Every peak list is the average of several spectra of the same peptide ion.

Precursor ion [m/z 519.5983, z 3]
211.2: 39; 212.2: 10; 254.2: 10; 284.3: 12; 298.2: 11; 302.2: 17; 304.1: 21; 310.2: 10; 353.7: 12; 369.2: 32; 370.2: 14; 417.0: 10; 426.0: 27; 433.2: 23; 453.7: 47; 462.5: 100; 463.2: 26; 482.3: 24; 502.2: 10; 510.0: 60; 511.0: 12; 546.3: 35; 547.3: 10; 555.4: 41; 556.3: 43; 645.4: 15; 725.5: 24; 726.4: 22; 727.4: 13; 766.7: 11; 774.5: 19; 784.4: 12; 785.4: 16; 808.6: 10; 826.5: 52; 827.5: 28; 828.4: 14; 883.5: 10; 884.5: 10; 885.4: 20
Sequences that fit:
  PLSEEVQEVLEER [0.99]
Bonds covered: 8 of 12; Taxon: Escherichia coli; Order not fixed by the main ion series: P1-L2, V6-Q7, E12-R13
Fragment ions: 211.2 is b2, 298.2 is b3, 304.1 is y2, 433.2 is y3, 546.3 is y4, 547.3 is y4+i, 556.3 is b5, 645.4 is y5, 774.5 is y6, 885.4 is y7-NH3

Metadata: Sample: Escherichia coli. The fragmentation method was HCD. The fragment scans are low resolution (about ±0.5 m/z).